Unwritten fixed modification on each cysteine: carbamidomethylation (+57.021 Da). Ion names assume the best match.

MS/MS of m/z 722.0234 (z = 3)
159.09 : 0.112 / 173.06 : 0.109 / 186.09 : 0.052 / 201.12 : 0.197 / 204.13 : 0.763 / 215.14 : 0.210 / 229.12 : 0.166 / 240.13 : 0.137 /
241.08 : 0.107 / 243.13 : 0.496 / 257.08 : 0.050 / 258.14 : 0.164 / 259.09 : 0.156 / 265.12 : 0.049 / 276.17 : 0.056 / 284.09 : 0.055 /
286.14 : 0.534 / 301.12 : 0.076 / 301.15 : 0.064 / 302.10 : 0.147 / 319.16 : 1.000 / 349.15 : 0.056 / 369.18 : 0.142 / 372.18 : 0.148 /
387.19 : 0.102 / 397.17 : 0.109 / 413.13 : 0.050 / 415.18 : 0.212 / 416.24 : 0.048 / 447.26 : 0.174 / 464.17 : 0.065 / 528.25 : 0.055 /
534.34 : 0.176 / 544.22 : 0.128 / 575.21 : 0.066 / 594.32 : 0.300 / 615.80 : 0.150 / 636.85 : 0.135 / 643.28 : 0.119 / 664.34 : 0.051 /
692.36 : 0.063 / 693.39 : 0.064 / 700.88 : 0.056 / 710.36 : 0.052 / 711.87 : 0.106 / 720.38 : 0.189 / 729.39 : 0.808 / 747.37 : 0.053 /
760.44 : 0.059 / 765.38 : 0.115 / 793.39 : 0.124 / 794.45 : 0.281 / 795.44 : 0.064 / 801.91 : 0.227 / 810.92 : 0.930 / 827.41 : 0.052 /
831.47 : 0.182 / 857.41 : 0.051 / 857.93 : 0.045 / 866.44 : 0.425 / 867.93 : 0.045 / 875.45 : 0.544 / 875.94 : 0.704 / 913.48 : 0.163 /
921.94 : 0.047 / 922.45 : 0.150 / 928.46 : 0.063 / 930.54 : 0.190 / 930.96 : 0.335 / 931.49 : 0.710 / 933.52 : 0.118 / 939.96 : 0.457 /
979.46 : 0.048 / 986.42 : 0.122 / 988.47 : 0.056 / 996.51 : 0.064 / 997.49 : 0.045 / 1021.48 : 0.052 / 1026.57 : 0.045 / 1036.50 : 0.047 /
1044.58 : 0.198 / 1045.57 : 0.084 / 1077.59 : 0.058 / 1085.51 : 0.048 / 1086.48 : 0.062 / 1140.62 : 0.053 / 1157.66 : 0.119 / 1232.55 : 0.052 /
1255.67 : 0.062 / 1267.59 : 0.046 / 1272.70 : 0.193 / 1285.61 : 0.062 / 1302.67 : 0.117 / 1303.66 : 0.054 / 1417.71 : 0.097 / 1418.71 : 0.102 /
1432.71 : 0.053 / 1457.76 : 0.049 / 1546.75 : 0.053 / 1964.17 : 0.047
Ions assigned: {"y2+": 204.13, "y3+": 319.16, "y4+": 447.26, "y5+": 594.32, "y6+": 693.39, "y7+": 794.45, "y8+": 931.49, "y9+": 1044.58, "y10+": 1157.66, "y11+": 1272.70, "y11++": 636.85, "y12++": 700.88, "y13+": 1457.76, "y13++": 729.39, "y14++": 810.92, "y15++": 875.45, "y16++": 939.96, "y17++": 996.51, "b2+": 173.06, "b3+": 286.14, "b4+": 415.18, "b5+": 544.22, "y3-H2O+": 301.15, "y8-H2O+": 913.48, "y9-H2O+": 1026.57, "y11-NH3+": 1255.67, "y12-NH3++": 692.36, "y13-H2O++": 720.38, "y14-H2O++": 801.91, "y15-H2O++": 866.44, "y16-H2O++": 930.96, "b4-H2O+": 397.17, "a3+": 258.14, "a4+": 387.19, "internal-GQ": 186.09, "internal-TV": 201.12, "internal-LE-CO": 215.14, "internal-DL": 229.12, "internal-EE-H2O": 241.08, "internal-LE": 243.13, "internal-EE": 259.09, "internal-FK": 276.17, "internal-YGQ": 349.15, "internal-LEE": 372.18, "internal-YGQD": 464.17, "y15++ M+1": 875.94}
Potential peptides: {"GDLEEYGQDLLHTVFKN(deam)GK": 0.99}
Mods: deamidation on N17
Molecular formula: C96H146N24O33
Calculated monoisotopic mass: 2163.0484 Da
Error: -0.0 ppm
Bond coverage: 16 of 18
Source protein: Nicotinamide phosphoribosyltransferase (NAMPT, P43490)
Organism: Homo sapiens
Measured neutral mass: 2163.048 Da
Residues the ladder does not order: G1-D2, G18-K19

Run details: The material is from Homo sapiens. Sample details: run type: fraction series; strain: MHCC97H; material: cells; health: hepatocellular carcinoma; method: Q Exactive, data-dependent LC-MS/MS; fraction: fraction 8. Ion dissociation was performed by HCD.